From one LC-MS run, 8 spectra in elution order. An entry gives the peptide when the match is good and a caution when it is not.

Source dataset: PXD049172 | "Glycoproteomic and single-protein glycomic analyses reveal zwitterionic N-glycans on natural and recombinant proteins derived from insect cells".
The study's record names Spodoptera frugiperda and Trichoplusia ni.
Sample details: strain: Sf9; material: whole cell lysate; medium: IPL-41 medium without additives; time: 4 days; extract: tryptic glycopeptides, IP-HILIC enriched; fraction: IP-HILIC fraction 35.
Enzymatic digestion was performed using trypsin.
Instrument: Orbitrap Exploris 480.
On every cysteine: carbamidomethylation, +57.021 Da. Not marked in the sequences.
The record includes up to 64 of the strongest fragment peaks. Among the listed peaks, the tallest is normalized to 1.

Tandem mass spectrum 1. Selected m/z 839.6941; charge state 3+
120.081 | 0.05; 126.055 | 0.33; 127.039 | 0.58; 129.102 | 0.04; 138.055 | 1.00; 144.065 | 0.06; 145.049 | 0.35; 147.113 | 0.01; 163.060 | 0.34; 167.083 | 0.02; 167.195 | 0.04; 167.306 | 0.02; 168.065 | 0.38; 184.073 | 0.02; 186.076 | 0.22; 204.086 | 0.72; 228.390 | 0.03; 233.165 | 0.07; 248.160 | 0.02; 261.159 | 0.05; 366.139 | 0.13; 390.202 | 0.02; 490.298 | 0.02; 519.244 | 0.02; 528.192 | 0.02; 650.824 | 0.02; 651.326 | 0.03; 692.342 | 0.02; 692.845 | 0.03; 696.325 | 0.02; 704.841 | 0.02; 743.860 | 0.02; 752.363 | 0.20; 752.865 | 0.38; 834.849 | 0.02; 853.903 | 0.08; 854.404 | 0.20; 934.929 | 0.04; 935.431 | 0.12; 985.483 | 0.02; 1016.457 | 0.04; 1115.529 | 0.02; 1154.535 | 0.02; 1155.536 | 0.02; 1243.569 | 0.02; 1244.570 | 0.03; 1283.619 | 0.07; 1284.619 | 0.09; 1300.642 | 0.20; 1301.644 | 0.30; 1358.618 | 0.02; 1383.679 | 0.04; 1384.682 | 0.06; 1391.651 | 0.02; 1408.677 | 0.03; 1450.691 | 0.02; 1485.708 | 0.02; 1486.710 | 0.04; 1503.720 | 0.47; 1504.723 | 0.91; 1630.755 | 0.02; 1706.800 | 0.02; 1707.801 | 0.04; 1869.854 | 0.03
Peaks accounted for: 147.11 is y1 +K, 248.16 is y2 +T, 490.30 is y4 +NK, 261.16 is b2 +LF, 390.20 is b3 +E, 519.24 is b4 +E, 1154.54 is b9, 129.10 is y1-18, 233.17 is a2, 138.06 is HexNAc fragment, 144.07 is HexNAc fragment, 168.07 is HexNAc-2H2O, 186.08 is HexNAc-H2O, 204.09 is HexNAc, 366.14 is HexHexNAc, 528.19 is Hex2HexNAc, 650.82 is Y0(2+), 752.36 is Y1(2+), 853.90 is Y2(2+), 934.93 is Y3(2+), 1300.64 is Y0, 1503.72 is Y1, 1706.80 is Y2, 120.08 is imm. F, 1155.54 is b9+i, 1301.64 is Y0+i
First choice: LFEEYEN(+1216.42)KTK
How sure: very likely, 90%
Modifications: an N-glycan of composition HexNAc2Hex5 on N7; Precursor error: +1.2 ppm; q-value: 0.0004; Residues the ladder does not order: L1-F2, Y5-E6, N7-K8

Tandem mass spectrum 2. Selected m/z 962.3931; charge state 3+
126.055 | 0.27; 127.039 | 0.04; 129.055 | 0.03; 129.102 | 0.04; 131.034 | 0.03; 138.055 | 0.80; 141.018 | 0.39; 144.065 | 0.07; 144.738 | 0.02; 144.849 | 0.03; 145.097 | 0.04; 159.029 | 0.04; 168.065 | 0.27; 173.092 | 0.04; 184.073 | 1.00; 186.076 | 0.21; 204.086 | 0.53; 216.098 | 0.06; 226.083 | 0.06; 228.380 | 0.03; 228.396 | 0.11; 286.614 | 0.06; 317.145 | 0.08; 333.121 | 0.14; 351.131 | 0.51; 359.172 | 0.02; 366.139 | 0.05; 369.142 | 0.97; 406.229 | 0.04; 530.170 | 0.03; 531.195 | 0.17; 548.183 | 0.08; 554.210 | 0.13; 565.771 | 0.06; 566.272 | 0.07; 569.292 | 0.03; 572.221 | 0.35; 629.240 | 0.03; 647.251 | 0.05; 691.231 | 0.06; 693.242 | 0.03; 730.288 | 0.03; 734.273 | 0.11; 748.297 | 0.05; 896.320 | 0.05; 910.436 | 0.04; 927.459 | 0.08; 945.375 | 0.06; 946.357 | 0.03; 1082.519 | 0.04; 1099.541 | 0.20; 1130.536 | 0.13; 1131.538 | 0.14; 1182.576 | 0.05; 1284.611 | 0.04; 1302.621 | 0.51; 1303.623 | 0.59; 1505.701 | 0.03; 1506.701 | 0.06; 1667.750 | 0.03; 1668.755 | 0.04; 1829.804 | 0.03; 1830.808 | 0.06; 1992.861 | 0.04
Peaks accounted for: 406.23 is y4, 569.29 is y5 +Y, 927.46 is y8 +PFN, 173.09 is b2 +AT, 129.10 is y1-18, 910.44 is y8-17, 145.10 is a2, 138.06 is HexNAc fragment, 144.07 is HexNAc fragment, 168.07 is HexNAc-2H2O, 186.08 is HexNAc-H2O, 204.09 is HexNAc, 366.14 is HexHexNAc, 1099.54 is Y0, 1302.62 is Y1, 1505.70 is Y2, 1667.75 is Y3, 1829.80 is Y4, 359.17 is int PFN, 1303.62 is Y1+i, 1506.70 is Y2+i, 1668.76 is Y3+i, 1830.81 is Y4+i
First choice: ATPFN(+1784.63)YTTGK via the M+1 peak
How sure: very likely, 90%
Modifications: an N-glycan of composition HexNAc4Hex6 on N5; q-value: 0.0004; Residues the ladder does not order: A1-T2, P3-N5, T7-K10

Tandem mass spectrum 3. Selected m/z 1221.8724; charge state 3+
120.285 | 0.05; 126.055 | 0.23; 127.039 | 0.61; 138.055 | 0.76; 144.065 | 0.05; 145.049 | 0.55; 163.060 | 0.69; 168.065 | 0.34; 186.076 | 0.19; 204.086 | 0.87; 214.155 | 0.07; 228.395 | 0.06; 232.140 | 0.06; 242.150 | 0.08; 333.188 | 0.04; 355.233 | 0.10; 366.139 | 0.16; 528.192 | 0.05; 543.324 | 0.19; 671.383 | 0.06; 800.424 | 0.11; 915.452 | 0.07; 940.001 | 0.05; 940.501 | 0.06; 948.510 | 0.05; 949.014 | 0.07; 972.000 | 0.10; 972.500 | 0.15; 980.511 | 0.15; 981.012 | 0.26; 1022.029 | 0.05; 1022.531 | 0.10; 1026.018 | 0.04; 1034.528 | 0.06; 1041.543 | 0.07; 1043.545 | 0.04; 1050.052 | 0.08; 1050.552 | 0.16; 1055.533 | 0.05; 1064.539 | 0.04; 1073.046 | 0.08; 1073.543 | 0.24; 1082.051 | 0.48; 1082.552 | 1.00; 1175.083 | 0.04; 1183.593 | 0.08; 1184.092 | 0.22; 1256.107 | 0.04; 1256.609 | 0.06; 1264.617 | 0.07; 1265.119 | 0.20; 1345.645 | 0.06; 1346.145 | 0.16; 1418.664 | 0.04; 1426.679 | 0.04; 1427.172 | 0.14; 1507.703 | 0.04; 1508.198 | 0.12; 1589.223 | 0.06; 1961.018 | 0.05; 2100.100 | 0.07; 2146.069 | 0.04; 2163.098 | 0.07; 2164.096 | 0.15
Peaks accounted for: 232.14 is y2 +GR, 333.19 is y3 +T, 543.32 is y5 +PL, 671.38 is y6 +Q, 800.42 is y7 +E, 915.45 is y8 +D, 1043.55 is y9 +K, 242.15 is b2 +QL, 355.23 is b3 +L, 214.16 is a2, 138.06 is HexNAc fragment, 144.07 is HexNAc fragment, 168.07 is HexNAc-2H2O, 186.08 is HexNAc-H2O, 204.09 is HexNAc, 366.14 is HexHexNAc, 528.19 is Hex2HexNAc, 980.51 is Y0(2+), 1082.05 is Y1(2+), 1183.59 is Y2(2+), 1264.62 is Y3(2+), 1345.65 is Y4(2+), 1426.68 is Y5(2+), 2163.10 is Y1, 981.01 is Y0(2+)+i, 1082.55 is Y1(2+)+i, 1184.09 is Y2(2+)+i, 1265.12 is Y3(2+)+i, 1346.15 is Y4(2+)+i, 1427.17 is Y5(2+)+i, 2164.10 is Y1+i
First choice: QLLVN(+1702.58)TTM(+15.99)KDEQPLTGR via the M+1 peak
How sure: very likely, 90%
Modifications: an N-glycan of composition HexNAc2Hex8 on N5 and oxidation on M8; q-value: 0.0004; Residues the ladder does not order: Q1-L2, V4-M8, P13-L14, G16-R17

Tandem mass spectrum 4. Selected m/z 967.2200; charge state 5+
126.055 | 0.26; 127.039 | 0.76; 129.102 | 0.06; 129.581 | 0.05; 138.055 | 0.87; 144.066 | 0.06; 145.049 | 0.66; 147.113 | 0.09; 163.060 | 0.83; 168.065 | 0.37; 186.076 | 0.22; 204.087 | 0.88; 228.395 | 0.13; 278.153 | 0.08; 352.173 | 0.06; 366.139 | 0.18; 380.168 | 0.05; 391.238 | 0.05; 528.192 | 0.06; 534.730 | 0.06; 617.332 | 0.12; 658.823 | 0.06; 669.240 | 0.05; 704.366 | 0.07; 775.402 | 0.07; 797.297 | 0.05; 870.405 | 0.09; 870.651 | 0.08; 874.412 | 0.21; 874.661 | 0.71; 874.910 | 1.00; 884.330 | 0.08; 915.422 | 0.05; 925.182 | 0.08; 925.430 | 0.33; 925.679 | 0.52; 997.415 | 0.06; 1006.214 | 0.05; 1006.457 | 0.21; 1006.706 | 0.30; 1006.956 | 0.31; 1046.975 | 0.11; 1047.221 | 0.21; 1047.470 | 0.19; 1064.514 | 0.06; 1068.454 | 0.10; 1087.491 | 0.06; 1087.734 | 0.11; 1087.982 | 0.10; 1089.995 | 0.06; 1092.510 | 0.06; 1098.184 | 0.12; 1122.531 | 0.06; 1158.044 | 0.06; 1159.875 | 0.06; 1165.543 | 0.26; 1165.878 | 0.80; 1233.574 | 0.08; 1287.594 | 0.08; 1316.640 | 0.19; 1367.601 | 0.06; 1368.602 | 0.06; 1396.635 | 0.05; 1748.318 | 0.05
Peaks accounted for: 147.11 is y1 +K, 278.15 is y2 +M, 391.24 is y3 +L, 617.33 is y5 +PE, 704.37 is y6 +S, 775.40 is y7 +A, 1316.64 is y12, 658.82 is y12(2+), 380.17 is b4, 669.24 is b6 +CE, 797.30 is b7 +Q, 884.33 is b8 +S, 997.42 is b9 +I, 1068.45 is b10 +A, 534.73 is b10(2+), 1367.60 is b13 +LAD, 129.10 is y1-18, 352.17 is a4, 138.06 is HexNAc fragment, 144.07 is HexNAc fragment, 168.07 is HexNAc-2H2O, 186.08 is HexNAc-H2O, 204.09 is HexNAc, 366.14 is HexHexNAc, 528.19 is Hex2HexNAc, 874.41 is Y1(4+), 925.18 is Y2(4+), 1006.21 is Y4(4+), 1165.54 is Y1(3+), 874.66 is Y1(4+)+i, 874.91 is Y1(4+)+2i, 925.43 is Y2(4+)+i, 925.68 is Y2(4+)+2i, 1006.46 is Y4(4+)+i, 1006.71 is Y4(4+)+2i, 1006.96 is Y4(4+)+3i, 1165.88 is Y1(3+)+i, 1368.60 is b13+i
First choice: GANHCEQSIALADGKNATHPDESLASPELMK and an N-glycan of composition HexNAc2Hex7 (+1540.529 Da), position not fixed by the fragments
How sure: very likely, 90%

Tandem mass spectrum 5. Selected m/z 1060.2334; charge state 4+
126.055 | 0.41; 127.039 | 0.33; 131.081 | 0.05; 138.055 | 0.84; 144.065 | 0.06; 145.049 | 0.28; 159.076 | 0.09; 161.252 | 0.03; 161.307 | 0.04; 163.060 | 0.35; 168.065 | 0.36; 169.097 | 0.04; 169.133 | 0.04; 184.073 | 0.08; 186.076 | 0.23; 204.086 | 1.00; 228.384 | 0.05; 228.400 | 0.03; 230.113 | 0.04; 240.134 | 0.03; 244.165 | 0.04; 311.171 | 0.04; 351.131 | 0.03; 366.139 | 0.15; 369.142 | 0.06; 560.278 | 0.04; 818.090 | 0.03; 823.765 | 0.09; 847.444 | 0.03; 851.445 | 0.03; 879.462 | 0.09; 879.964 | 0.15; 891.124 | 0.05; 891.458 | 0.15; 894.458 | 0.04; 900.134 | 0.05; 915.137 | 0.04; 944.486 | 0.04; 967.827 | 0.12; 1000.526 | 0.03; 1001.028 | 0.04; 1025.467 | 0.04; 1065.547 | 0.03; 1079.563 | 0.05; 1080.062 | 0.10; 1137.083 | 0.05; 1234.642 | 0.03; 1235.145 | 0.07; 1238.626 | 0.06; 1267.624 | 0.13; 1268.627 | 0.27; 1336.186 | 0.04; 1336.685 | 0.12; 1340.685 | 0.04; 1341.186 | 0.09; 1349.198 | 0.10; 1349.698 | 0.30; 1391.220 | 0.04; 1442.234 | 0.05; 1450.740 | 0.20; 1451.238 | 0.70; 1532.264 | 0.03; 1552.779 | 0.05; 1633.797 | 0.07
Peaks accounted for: 560.28 is y5, 879.46 is y15(2+), 1000.53 is y17(2+) +LE, 1079.56 is y19(2+) +GT, 1234.64 is y22(2+) +PVN, 159.08 is b2 +SA, 230.11 is b3 +A, 944.49 is b18(2+), 131.08 is a2, 138.06 is HexNAc fragment, 144.07 is HexNAc fragment, 168.07 is HexNAc-2H2O, 186.08 is HexNAc-H2O, 204.09 is HexNAc, 366.14 is HexHexNAc, 1349.20 is Y0(2+), 1450.74 is Y1(2+), 169.10 is int AP, 240.13 is int AAP, 311.17 is int PVN, 879.96 is y15(2+)+i, 1001.03 is y17(2+)+i, 1080.06 is y19(2+)+i, 1235.15 is y22(2+)+i, 1349.70 is Y0(2+)+i
First choice: SAAPVN(+1540.53)GTLEPWRPISPNHISPNSR
How sure: very likely, 90%
Modifications: an N-glycan of composition HexNAc2Hex7 on N6; Precursor error: -0.5 ppm; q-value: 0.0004; Residues the ladder does not order: S1-A2, P4-N6, G7-T8, L9-E10, P11-N18, H19-I20, S21-R25

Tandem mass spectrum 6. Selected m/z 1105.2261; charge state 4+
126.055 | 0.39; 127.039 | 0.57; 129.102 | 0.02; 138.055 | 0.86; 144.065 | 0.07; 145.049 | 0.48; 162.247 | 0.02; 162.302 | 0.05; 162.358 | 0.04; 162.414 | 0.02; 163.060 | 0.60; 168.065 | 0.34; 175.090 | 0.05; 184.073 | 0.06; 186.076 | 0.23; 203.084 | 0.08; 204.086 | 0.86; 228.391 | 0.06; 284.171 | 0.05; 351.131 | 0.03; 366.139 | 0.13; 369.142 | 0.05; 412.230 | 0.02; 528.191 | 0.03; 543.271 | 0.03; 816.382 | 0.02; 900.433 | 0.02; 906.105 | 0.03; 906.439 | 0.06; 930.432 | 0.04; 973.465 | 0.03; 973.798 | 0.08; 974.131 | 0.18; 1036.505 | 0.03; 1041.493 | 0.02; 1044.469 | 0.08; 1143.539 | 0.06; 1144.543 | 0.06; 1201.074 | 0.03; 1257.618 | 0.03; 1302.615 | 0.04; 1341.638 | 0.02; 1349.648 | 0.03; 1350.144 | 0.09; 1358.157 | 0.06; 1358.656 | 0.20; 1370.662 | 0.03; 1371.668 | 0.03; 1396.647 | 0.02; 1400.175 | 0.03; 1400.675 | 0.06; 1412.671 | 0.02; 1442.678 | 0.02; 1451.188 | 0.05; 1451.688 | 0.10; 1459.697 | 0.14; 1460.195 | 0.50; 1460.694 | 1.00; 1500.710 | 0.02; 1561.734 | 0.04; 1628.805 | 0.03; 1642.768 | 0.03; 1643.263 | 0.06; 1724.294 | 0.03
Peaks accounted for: none made
First choice: not identified

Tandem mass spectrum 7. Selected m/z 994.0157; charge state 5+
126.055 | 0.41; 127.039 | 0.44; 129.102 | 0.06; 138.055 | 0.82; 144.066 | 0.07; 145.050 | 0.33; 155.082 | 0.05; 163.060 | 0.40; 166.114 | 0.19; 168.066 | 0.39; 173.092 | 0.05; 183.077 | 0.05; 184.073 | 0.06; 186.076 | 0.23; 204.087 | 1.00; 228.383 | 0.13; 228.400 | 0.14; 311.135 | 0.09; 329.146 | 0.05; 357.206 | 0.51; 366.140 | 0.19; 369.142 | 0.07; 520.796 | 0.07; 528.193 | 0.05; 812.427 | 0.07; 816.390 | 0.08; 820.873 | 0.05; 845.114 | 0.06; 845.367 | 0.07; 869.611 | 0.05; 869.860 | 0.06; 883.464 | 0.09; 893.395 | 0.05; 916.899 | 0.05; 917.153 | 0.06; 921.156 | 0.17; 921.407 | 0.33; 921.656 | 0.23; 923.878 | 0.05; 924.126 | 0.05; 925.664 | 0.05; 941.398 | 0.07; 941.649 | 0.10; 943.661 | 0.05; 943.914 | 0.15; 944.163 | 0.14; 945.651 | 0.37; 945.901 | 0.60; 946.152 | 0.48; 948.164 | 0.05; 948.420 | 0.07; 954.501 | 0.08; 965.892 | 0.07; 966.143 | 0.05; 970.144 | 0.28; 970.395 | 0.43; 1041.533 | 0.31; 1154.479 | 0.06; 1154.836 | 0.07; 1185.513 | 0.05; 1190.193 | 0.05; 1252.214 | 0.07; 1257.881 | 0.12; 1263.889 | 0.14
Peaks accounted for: none made
First choice: unknown

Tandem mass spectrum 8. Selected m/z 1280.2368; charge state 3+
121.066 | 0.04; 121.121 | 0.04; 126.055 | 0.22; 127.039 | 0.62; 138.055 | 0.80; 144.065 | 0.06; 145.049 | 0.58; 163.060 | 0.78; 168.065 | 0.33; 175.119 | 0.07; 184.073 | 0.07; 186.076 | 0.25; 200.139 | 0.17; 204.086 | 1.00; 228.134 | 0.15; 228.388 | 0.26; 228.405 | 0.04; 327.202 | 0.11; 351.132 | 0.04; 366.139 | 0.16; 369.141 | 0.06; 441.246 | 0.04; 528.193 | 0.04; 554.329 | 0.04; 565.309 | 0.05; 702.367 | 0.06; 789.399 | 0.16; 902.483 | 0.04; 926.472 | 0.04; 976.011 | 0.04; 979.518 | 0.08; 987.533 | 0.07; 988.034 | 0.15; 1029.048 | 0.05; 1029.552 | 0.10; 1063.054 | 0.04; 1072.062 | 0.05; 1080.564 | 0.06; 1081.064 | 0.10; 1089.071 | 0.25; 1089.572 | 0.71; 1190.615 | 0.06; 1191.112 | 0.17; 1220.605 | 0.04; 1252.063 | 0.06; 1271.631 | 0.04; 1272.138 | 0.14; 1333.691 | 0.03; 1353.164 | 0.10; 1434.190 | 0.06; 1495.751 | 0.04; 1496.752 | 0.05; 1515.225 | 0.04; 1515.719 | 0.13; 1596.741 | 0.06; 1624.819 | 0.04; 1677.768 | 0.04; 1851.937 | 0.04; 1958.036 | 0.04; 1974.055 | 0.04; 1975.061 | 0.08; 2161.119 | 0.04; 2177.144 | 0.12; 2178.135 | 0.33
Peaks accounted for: 175.12 is y1 +R, 565.31 is y4 +NYI, 702.37 is y5 +H, 789.40 is y6 +S, 902.48 is y7 +I, 228.13 is b2 +NL, 327.20 is b3 +V, 441.25 is b4 +N, 554.33 is b5 +L, 200.14 is a2, 138.06 is HexNAc fragment, 144.07 is HexNAc fragment, 168.07 is HexNAc-2H2O, 186.08 is HexNAc-H2O, 204.09 is HexNAc, 366.14 is HexHexNAc, 528.19 is Hex2HexNAc, 987.53 is Y0(2+), 1089.07 is Y1(2+), 1190.62 is Y2(2+), 1271.63 is Y3(2+), 1974.06 is Y0, 2177.14 is Y1, 988.03 is Y0(2+)+i, 1975.06 is Y0+i
First choice: NLVNLQYLN(+1864.63)ISHNYIR
How sure: very likely, 90%
Modifications: an N-glycan of composition HexNAc2Hex9 on N9; Precursor error: +1.6 ppm; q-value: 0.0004; Residues the ladder does not order: N1-L2, Q6-N9, N13-I15